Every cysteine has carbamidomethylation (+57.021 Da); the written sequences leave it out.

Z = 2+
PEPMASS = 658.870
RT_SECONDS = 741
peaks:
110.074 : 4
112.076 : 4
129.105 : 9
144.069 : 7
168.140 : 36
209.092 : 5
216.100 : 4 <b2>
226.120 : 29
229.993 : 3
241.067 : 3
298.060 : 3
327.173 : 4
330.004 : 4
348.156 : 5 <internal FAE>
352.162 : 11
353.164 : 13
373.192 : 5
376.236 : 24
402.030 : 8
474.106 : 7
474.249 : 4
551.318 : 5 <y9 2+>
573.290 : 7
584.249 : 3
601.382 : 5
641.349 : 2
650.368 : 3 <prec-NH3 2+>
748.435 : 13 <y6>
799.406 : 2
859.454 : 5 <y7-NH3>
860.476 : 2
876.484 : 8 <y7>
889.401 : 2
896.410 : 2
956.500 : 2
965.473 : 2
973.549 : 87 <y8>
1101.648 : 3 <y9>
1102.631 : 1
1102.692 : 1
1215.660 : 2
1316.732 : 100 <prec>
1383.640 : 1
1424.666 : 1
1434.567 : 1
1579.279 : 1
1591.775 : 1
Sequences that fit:
- TNKPQFAEIIR: more likely than not

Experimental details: Sample details: organism: Physcomitrella patens. Enzyme: trypsin. The data come from TripleTOF 5600.